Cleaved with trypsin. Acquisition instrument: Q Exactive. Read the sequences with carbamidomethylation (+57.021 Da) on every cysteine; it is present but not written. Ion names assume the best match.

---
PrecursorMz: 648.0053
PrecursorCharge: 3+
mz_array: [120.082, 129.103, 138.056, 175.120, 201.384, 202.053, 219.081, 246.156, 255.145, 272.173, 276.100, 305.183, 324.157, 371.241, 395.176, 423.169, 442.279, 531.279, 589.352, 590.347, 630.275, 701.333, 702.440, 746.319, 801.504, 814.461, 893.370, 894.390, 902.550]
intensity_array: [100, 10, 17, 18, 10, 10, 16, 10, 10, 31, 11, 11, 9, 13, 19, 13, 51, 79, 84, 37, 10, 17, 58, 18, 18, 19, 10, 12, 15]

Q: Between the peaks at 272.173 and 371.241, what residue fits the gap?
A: A residue mass of 99.068, that of valine (V), matches the observed gap of 99.068.

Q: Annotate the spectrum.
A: 175.120 -> y1; 272.173 -> y2; 371.241 -> y3; 442.279 -> y4; 589.352 -> y5; 702.440 -> y6; 801.504 -> y7; 902.550 -> y8; 219.081 -> b2; 276.100 -> b3; 423.169 -> b4; 746.319 -> b7; 255.145 -> y2-NH3; 395.176 -> a4; 324.157 -> internal PPE; 120.082 -> imm. F

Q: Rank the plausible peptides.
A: AM[+15.9949]GFPPEFFTVLFAVPR
Probability correct: 0.99

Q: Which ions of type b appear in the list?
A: b2, b3, b4 and b7.